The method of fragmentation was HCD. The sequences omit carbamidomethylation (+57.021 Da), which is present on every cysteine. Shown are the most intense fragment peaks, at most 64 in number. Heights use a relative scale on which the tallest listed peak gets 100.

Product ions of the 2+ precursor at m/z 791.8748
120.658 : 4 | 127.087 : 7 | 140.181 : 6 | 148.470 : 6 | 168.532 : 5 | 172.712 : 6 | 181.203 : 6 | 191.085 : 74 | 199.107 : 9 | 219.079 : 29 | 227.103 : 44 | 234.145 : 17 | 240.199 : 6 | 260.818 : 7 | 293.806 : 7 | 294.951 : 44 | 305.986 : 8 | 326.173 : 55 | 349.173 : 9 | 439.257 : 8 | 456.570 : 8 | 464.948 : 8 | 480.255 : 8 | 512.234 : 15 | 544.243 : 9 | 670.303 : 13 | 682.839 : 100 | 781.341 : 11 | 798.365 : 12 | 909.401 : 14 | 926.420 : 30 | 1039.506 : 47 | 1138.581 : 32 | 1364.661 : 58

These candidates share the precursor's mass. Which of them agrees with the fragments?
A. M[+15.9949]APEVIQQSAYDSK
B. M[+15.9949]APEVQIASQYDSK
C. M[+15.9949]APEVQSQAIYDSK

A, namely M[+15.9949]APEVIQQSAYDSK. Looking at matched b and y ions, we get 12 for A, 10 for B and 9 for C.

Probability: 0.99
Interpreted peaks:
a(2): 191.085
internal-PE-CO: 199.107
b(2): 219.079
internal-PE: 227.103
y(2): 234.145
internal-PEV: 326.173
y(3): 349.173
internal-PEVI: 439.257
y(4): 512.234
b(5): 544.243
y(6): 670.303
y(12)++: 682.839
y(7)-NH3: 781.341
y(7): 798.365
y(8)-NH3: 909.401
y(8): 926.420
y(9): 1039.506
y(10): 1138.581
y(12): 1364.661